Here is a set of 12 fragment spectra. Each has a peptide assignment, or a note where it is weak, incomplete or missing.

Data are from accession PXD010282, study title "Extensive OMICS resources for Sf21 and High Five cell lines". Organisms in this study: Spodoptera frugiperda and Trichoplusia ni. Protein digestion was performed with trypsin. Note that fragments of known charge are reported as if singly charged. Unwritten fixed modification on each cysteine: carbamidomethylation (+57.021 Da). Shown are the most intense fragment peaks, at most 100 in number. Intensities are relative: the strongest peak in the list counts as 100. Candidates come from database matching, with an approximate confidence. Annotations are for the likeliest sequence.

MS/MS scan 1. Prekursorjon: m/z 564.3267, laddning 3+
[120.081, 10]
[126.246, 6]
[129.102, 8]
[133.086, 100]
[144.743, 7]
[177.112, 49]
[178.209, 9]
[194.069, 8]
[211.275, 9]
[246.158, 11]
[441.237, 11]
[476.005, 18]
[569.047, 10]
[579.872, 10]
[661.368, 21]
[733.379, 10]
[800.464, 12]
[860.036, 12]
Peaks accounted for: -
First choice: none found

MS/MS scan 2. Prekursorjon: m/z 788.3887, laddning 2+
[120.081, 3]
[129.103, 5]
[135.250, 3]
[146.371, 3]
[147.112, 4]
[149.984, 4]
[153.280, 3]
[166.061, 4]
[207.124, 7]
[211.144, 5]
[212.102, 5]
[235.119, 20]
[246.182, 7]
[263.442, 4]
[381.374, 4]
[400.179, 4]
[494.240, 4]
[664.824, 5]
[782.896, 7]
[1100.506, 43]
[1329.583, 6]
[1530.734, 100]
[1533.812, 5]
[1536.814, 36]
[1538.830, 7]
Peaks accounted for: -
First choice: no reliable match

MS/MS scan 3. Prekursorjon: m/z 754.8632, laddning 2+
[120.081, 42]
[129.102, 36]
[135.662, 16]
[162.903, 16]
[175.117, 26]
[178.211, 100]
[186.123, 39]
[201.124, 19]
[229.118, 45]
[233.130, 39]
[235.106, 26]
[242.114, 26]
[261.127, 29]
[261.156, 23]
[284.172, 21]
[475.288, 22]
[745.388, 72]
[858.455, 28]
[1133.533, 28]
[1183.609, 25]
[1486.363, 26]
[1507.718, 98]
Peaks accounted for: -
First choice: not identified

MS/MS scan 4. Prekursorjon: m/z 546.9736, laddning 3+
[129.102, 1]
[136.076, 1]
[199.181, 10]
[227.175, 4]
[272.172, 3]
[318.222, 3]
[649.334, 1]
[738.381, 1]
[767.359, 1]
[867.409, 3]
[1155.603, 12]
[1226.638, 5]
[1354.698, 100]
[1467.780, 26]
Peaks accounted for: -
First choice: unidentified

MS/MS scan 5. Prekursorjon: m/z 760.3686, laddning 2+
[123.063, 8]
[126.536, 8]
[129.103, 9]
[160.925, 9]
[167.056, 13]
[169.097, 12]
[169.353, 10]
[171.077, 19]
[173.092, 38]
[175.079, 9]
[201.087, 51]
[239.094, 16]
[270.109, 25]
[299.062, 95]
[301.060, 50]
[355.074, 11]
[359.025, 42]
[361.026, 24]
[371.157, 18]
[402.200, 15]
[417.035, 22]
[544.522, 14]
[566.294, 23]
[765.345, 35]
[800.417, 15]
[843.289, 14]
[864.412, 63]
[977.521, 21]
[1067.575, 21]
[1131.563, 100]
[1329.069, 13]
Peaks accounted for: -
First choice: unknown

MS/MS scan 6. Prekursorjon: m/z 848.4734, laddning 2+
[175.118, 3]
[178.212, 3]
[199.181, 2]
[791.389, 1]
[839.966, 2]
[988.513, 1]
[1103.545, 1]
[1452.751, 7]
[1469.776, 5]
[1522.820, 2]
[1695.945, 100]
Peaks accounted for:
175.118,y1 +R
988.513,y9
1103.545,y10 +D
1469.776,y13 +PLR
1452.751,y13-NH3
199.181,a2
839.966,prec-NH3++
1695.945,prec
First choice: IIPLRDGGETINLER
Probability: 0.90

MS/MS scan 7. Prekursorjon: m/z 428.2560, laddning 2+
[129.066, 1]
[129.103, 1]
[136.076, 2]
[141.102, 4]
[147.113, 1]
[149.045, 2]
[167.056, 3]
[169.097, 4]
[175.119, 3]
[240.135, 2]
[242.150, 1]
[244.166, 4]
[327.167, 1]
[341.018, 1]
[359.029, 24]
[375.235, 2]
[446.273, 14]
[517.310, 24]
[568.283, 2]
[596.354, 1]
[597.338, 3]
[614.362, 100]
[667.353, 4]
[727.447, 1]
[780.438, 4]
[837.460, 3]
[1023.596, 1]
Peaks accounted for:
175.119,y1 +R
375.235,y3 +SL
446.273,y4 +A
517.310,y5 +A
614.362,y6 +P
727.447,y7 +I
129.066,b2 +GA
242.150,b3 +I
596.354,y6-H2O
597.338,y6-NH3
141.102,int. PA-CO
169.097,int. PA
240.135,int. PAA
327.167,int. PAAS
First choice: GAIPAASLR
Probability: 0.98

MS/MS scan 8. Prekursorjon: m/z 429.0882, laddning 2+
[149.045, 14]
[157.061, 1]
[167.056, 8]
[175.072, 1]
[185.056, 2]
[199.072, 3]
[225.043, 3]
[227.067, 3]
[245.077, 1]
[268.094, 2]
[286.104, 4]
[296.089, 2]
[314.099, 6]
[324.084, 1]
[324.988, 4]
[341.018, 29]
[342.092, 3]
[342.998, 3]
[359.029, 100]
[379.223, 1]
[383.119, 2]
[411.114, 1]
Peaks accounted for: -
First choice: none found

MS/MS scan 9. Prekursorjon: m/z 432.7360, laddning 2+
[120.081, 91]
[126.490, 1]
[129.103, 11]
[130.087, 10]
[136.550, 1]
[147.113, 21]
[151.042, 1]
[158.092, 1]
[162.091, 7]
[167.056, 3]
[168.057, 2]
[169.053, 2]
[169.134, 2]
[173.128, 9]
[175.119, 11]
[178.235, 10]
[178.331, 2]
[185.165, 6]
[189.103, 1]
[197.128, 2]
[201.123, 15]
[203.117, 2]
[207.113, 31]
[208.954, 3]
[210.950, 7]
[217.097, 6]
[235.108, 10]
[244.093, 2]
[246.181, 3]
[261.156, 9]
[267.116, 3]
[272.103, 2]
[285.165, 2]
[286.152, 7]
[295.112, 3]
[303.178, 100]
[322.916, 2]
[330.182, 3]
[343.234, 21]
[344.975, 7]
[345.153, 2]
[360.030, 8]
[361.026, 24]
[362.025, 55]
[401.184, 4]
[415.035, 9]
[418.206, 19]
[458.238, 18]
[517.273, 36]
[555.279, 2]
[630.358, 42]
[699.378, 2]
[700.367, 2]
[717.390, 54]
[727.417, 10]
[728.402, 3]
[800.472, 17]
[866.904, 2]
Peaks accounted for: -
First choice: not identified

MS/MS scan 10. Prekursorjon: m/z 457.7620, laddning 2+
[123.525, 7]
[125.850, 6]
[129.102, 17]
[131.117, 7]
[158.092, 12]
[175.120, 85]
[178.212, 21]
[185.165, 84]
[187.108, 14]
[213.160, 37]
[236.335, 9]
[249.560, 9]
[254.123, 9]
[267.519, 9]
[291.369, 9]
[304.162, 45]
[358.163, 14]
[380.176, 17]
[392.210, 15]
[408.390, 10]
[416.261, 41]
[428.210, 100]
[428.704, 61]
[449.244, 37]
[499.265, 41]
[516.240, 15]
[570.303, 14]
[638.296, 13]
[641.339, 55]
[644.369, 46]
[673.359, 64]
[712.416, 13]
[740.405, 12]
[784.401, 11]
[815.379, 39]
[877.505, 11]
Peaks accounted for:
175.120,y1 +R
416.261,y4 +AAV
644.369,y6 +LD
499.265,b4
570.303,b5 +A
641.339,b6 +A
740.405,b7 +V
158.092,y1-NH3
254.123,b2-NH3
712.416,a7
449.244,prec-NH3++
First choice: NRLDAAVR
Probability: 0.80

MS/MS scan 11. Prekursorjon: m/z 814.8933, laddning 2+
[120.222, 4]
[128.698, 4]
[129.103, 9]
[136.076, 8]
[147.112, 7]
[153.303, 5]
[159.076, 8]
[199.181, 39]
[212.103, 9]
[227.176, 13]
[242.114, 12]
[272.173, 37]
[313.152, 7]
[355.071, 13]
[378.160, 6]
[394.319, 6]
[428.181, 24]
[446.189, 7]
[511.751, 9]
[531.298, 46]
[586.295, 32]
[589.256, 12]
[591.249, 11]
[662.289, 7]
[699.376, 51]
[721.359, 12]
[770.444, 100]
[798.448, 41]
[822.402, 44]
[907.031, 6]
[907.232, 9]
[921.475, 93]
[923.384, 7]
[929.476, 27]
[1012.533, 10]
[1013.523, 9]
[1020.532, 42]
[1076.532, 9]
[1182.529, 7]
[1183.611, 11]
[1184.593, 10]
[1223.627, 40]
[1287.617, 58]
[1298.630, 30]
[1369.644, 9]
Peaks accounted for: -
First choice: none found

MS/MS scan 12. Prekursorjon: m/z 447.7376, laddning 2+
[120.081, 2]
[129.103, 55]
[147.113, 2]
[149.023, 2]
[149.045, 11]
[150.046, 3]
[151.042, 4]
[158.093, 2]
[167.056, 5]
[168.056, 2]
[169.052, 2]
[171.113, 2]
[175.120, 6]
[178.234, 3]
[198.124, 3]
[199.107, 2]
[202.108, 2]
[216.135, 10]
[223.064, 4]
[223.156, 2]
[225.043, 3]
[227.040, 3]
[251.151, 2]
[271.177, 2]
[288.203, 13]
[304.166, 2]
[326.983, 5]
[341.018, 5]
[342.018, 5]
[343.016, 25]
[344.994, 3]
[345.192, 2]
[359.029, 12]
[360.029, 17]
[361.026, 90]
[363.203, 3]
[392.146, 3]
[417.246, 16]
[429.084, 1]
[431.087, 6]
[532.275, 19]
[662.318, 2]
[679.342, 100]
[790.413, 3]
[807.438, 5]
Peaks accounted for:
175.120,y1 +R
288.203,y2 +L
417.246,y3 +E
532.275,y4 +D
679.342,y5 +F
807.438,y6 +K
216.135,b2 +SK
363.203,b3 +F
158.093,y1-NH3
271.177,y2-NH3
662.318,y5-NH3
790.413,y6-NH3
198.124,b2-H2O
199.107,b2-NH3
345.192,b3-H2O
392.146,int. FDE
120.081,immonium F
First choice: SKFDELR
Probability: 0.98